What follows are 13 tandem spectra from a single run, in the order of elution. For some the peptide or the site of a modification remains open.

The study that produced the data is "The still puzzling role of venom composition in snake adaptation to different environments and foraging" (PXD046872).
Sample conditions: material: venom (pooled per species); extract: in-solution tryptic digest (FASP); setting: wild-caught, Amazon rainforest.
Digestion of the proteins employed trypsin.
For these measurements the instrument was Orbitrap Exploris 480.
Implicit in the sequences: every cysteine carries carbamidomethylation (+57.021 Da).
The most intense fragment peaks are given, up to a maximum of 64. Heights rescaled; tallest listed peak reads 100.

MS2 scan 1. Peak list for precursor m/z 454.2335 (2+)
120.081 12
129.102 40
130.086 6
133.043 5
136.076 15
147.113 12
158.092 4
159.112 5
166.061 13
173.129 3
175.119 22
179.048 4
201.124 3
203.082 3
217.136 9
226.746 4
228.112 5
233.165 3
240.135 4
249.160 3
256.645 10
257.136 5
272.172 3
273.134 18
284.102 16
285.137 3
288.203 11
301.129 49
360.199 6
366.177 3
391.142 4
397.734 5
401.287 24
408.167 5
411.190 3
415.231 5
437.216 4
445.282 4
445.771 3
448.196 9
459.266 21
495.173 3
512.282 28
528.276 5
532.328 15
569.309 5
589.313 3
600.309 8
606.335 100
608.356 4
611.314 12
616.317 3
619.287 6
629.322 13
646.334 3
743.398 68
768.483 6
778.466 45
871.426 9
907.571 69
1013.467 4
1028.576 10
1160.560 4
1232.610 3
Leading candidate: YHFVANR as its M+1 isotope
Conf.: 98%
Modified residues: none; Calculated mass: 905.4508 Da; Backbone bonds with an ion: 5 of 6; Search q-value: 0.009
Peaks accounted for:
imm(F) 120.081
imm(Y) 136.076
y1-NH3 158.092
y1 175.119
a2 273.134
HF internal 285.137
b2 301.129
y3 360.199
b3 448.196
y4 459.266
y5-NH3 589.313
y5 606.335
y6 743.398

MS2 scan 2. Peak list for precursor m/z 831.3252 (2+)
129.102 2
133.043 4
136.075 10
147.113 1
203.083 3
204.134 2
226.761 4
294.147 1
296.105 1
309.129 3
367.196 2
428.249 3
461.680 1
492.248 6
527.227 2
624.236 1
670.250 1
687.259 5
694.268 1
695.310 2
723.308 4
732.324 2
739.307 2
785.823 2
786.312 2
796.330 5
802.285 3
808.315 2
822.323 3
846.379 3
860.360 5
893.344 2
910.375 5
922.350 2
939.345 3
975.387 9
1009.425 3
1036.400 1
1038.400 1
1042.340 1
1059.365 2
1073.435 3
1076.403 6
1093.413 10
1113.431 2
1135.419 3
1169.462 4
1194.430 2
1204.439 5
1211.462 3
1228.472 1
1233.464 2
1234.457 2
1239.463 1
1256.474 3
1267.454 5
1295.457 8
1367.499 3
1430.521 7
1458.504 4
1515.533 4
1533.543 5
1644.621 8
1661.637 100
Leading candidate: RCCFVHDCCYGK
Conf.: 99%
Modified residues: only the fixed ones; Calculated mass: 1660.6367 Da; Backbone bonds with an ion: 8 of 11; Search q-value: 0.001
Peaks accounted for:
y1-H2O 129.102
imm(C(cam)) 133.043
imm(Y) 136.075
y1 147.113
y2 204.134
y3 367.196
y4 527.227
b4 624.236
y5 687.259
a5 695.310
b5 723.308
y6 802.285
p-H2O++ 822.323
b6 860.360
y7 939.345
b7 975.387
y8 1038.400
b8 1135.419
a9 1267.454
b9 1295.457
a10 1430.521
b10 1458.504
b11 1515.533
p 1661.637

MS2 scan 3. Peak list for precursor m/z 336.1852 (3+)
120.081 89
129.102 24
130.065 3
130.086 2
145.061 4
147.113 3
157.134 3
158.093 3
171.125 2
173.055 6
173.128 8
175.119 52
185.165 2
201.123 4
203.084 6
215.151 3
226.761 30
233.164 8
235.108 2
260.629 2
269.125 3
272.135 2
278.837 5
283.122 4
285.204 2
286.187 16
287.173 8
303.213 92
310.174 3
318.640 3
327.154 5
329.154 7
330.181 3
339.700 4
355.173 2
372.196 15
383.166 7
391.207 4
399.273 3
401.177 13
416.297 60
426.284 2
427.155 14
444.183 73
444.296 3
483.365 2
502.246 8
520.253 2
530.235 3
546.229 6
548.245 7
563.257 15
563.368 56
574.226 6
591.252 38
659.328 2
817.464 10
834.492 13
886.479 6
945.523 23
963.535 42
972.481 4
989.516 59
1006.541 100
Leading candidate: (+43.01)-ERDFLKR
Conf.: 85%
Other possibilities: anything else (15%)
Modified residues: carbamylation on the N-terminus; Calculated mass: 1005.5356 Da; Backbone bonds with an ion: 6 of 6; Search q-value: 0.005
Peaks accounted for:
imm(F) 120.081
a1 145.061
y1-NH3 158.093
b1 173.055
y1 175.119
RD internal 272.135
y6+++ 278.837
y2-H2O 285.204
y2-NH3 286.187
y2 303.213
b2 329.154
p-H2O+++ 330.181
y5++ 339.700
y3-NH3 399.273
y3 416.297
b3-NH3 427.155
b3 444.183
a4 563.257
y4 563.368
b4-NH3 574.226
b4 591.252
y6-NH3 817.464
y6 834.492
p 1006.541

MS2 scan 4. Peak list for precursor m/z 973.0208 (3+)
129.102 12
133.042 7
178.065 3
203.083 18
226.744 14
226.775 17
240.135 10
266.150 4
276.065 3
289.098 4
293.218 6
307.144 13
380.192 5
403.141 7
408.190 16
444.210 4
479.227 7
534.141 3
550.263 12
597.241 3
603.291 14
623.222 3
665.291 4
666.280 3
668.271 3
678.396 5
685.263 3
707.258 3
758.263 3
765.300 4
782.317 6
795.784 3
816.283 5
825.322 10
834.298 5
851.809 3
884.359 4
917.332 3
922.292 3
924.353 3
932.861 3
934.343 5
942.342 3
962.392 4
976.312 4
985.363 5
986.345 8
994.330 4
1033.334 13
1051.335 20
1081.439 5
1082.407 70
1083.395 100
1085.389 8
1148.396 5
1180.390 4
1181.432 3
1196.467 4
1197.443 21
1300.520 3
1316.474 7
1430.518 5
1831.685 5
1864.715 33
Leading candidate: EKGEDCDCGPPANCQN(+0.98)PCCDAATCK as its M+2 isotope
Conf.: 85%
Other possibilities: anything else (15%)
Modified residues: deamidation on N16; Calculated mass: 2914.0391 Da; Backbone bonds with an ion: 18 of 24
Peaks accounted for:
y1-H2O 129.102
imm(C(cam)) 133.042
b2-H2O 240.135
PPA internal 266.150
DC internal 276.065
CQ internal 289.098
y2 307.144
PPAN internal 380.192
NCQ internal 403.141
y3 408.190
b4 444.210
y4 479.227
y5 550.263
b11++ 623.222
y6 665.291
b13-NH3++ 707.258
b14++ 795.784
b7-H2O 816.283
y7 825.322
b7 834.298
b16++ 917.332
y16-NH3++ 924.353
y16++ 932.861
b8-H2O 976.312
y8 985.363
b8 994.330
b9-H2O 1033.334
b9 1051.335
y9 1082.407
b10 1148.396
y10-NH3 1180.390
y10 1197.443
b12 1316.474
b13 1430.518
y16 1864.715

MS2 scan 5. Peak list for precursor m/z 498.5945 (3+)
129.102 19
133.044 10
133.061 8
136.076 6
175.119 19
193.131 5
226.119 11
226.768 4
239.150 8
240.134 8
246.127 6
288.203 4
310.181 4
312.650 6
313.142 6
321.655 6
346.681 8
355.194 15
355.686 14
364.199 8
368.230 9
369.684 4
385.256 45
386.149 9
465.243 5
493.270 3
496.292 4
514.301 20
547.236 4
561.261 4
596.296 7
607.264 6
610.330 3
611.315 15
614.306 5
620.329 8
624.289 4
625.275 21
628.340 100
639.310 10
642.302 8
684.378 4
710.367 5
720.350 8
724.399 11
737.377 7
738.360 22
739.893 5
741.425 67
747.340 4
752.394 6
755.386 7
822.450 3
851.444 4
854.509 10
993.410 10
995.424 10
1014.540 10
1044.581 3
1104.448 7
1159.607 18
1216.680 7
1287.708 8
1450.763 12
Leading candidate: HNPQCILNEPLR as its M+3 isotope
Conf.: 98%
Modified residues: only the fixed ones; Calculated mass: 1489.7460 Da; Backbone bonds with an ion: 9 of 11
Peaks accounted for:
imm(C(cam)) 133.044
y1 175.119
y3++ 193.131
PQ internal 226.119
y2 288.203
y3-NH3 368.230
y3 385.256
PQC internal 386.149
y4-H2O 496.292
y4 514.301
y5-H2O 610.330
y5-NH3 611.315
y10++ 620.329
y5 628.340
y6-NH3 724.399
y6 741.425
y7 854.509
y8 1014.540

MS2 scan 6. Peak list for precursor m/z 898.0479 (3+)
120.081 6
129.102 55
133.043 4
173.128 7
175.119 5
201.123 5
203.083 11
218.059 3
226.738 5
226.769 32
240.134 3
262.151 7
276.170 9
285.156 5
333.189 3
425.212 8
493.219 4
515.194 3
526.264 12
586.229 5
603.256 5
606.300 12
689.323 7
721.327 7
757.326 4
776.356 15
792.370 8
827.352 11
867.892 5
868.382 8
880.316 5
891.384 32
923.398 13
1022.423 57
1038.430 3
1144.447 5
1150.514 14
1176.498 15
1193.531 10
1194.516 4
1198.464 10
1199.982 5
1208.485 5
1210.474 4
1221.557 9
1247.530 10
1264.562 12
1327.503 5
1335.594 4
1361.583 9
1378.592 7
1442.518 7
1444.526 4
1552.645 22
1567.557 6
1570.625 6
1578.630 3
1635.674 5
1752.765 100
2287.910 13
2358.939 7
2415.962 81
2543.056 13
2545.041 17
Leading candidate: FKGAGTECQAAKDECDMADLCTGR as its M+1 isotope
Conf.: 99%
Modified residues: only the fixed ones; Calculated mass: 2690.1193 Da; Backbone bonds with an ion: 15 of 23; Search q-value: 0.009
Peaks accounted for:
imm(F) 120.081
imm(C(cam)) 133.043
y1 175.119
b2 276.170
b3 333.189
y4 493.219
y5 606.300
y6 721.327
y7 792.370
b15++ 827.352
y8 923.398
y9 1038.430
y20++ 1144.447
y10 1198.464
y22-NH3++ 1199.982
y22++ 1208.485
y11 1327.503
y12 1442.518
y13 1570.625
b15-H2O 1635.674
y20 2287.910
b21 2358.939
y22 2415.962

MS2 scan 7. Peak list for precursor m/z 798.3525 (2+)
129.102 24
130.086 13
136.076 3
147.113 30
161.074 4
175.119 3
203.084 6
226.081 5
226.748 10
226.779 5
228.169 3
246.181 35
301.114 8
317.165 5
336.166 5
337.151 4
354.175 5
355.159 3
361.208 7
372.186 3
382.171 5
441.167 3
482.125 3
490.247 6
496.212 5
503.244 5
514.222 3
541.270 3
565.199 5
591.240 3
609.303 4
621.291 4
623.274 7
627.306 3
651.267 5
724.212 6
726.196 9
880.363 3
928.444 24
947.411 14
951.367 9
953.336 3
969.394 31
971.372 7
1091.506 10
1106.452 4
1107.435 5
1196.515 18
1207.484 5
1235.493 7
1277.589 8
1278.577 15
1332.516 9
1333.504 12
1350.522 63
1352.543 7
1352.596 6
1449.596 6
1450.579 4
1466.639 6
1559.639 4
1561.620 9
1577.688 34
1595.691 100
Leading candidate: ENGVNIPCAEEDVK and a sodium ion in place of a proton (+21.982 Da), position not fixed by the fragments
Conf.: 90%
Peaks accounted for:
y1-H2O 129.102
y1-NH3 130.086
y1 147.113
b2-H2O 226.081
y2-H2O 228.169
y2 246.181
b3 301.114
y3 361.208
b4-H2O 382.171
y4 490.247
b5-H2O 496.212
b5 514.222
b6-H2O 609.303
b6 627.306
y8 969.394
b10 1106.452
y10 1196.515
b11 1235.493
y11-H2O 1277.589
y11-NH3 1278.577
b12-H2O 1332.516
b12-NH3 1333.504
b12 1350.522
y12 1352.596
b13 1449.596
y13 1466.639
p 1595.691

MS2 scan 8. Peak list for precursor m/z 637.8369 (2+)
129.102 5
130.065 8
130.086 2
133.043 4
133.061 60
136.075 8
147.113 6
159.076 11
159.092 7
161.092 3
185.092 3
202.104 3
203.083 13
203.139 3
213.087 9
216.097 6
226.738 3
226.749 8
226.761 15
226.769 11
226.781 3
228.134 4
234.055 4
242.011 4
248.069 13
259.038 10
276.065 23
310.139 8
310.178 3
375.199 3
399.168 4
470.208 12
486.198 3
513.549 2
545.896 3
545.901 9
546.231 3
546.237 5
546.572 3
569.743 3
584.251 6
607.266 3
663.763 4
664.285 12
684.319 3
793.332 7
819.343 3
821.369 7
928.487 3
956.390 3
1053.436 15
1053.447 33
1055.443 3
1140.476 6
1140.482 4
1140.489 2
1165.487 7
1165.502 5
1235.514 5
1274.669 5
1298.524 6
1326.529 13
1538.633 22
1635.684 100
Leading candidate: INLLHYSVCR
Conf.: 35%
Other possibilities: anything else (65%)
Peaks accounted for:
imm(C(cam)) 133.043
imm(Y) 136.075
b2 228.134
y5 684.319
y6 821.369
p 1274.669

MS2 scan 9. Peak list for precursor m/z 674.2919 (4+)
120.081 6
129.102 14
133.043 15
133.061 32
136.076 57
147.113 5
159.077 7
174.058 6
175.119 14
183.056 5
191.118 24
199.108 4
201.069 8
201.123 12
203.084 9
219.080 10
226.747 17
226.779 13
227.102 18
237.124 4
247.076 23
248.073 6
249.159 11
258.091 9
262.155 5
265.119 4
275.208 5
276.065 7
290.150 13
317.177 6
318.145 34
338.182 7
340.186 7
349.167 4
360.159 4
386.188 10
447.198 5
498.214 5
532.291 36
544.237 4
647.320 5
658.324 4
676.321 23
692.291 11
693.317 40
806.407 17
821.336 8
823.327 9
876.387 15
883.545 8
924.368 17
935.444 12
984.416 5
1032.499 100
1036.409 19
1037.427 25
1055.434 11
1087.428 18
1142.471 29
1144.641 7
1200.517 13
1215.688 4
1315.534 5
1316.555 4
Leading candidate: MDIYTYSREN(+0.98)GDIVCGGDDPCKK
Conf.: 90%
Modified residues: deamidation on N10; Calculated mass: 2693.1408 Da; Backbone bonds with an ion: 8 of 22
Peaks accounted for:
y1-H2O 129.102
imm(C(cam)) 133.043
imm(Y) 136.076
y1 147.113
a2 219.080
b2 247.076
y2 275.208
b3 360.159
PCK internal 386.188
y4 532.291
y5 647.320
y8 876.387
y9 1036.409
b9-NH3 1142.471

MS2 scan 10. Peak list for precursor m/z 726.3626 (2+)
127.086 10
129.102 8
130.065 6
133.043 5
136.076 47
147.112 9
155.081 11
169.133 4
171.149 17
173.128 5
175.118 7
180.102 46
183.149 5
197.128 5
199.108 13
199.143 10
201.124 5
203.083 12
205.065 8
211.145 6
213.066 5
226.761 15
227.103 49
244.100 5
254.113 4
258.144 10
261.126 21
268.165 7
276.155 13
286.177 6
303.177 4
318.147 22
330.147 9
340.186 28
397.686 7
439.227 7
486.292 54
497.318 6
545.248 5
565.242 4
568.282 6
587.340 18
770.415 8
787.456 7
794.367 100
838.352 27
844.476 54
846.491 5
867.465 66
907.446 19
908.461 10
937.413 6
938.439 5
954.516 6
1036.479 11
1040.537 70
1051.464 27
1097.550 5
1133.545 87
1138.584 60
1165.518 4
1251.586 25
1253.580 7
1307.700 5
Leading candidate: VVSLNVLCTECR as its M+2 isotope
Conf.: 99%
Modified residues: only the fixed ones; Calculated mass: 1448.7116 Da; Backbone bonds with an ion: 7 of 11
Peaks accounted for:
imm(C(cam)) 133.043
a2 171.149
y1 175.118
b2 199.143
b3-H2O 268.165
b3 286.177
y4 565.242
y6 838.352
b8-H2O 867.465
y7 937.413
y8 1051.464
b10-H2O 1097.550
y10 1251.586

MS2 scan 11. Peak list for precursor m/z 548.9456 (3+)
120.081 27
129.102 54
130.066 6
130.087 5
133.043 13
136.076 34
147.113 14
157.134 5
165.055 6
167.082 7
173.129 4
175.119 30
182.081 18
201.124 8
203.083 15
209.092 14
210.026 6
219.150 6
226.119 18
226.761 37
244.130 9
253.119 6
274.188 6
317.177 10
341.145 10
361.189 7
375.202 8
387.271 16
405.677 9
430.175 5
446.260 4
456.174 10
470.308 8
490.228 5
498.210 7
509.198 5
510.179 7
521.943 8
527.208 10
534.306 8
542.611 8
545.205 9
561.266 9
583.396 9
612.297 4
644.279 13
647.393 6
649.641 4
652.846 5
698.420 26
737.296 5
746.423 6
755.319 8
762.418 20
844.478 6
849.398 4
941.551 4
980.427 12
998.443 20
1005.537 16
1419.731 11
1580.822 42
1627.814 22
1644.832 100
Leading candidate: KN(-17.03)DDALDKDLM(+15.99)LVR
Conf.: 75%
Other possibilities: anything else (25%)
Peaks accounted for:
y1 175.119
b2-NH3 209.092
b2 226.119
y2 274.188
b3 341.145
y3 387.271
b4 456.174
y4-CH4SO 470.308
b5-H2O 509.198
b5-NH3 510.179
b5 527.208
y4 534.306
y5-CH4SO 583.396
y5 647.393
y11++ 652.846
y6-CH4SO 698.420
b7 755.319
y6 762.418
b9-H2O 980.427
b9 998.443
y8 1005.537
p 1644.832

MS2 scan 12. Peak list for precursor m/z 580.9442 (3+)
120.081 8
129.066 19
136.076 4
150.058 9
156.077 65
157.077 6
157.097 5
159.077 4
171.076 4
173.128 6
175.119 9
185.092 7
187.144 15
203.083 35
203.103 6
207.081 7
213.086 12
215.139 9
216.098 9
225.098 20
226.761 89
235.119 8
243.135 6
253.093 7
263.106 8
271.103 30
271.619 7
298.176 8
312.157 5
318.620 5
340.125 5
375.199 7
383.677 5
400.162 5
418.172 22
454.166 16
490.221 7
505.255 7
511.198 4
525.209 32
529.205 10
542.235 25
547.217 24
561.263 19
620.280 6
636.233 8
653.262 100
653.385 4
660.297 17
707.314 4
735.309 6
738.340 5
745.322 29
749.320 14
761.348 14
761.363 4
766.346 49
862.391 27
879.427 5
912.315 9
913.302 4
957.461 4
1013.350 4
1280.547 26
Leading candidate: SHDNAQLLTTIEFDH
Conf.: 99%
Modified residues: none; Calculated mass: 1739.8115 Da; Backbone bonds with an ion: 13 of 14; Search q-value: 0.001
Peaks accounted for:
imm(F) 120.081
y1 156.077
TT-H2O internal 185.092
LT-CO internal 187.144
TT internal 203.103
LT internal 215.139
b2 225.098
IE internal 243.135
y2-H2O 253.093
b5++ 263.106
y2 271.103
b6-NH3++ 318.620
b3 340.125
b7++ 383.677
y3-H2O 400.162
y3 418.172
b4 454.166
b5 525.209
y4-H2O 529.205
y4 547.217
b6-NH3 636.233
b6 653.262
y5 660.297
b7-NH3 749.320
y6 761.348
b7 766.346
y7 862.391
b8 879.427
y8-H2O 957.461

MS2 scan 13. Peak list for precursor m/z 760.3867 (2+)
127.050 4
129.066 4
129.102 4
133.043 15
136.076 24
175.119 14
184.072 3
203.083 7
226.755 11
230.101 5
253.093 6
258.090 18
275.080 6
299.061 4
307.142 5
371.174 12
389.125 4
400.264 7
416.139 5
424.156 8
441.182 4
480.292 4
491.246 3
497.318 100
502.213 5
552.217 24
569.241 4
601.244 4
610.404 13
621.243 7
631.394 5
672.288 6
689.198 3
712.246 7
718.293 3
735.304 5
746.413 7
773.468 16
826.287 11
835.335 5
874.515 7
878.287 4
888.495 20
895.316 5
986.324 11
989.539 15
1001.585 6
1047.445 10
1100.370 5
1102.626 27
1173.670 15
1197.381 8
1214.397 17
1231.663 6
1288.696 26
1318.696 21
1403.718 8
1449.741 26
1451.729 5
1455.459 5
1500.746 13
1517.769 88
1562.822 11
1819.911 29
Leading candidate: NDDALDKDLMLVR as its M+2 isotope
Conf.: 99%
Modified residues: none; Calculated mass: 1516.7555 Da; Backbone bonds with an ion: 9 of 12
Peaks accounted for:
y1 175.119
b4 416.139
y5 631.394
y6 746.413
y7 874.515
y8 989.539
y9 1102.626
y10 1173.670
y11 1288.696
y12 1403.718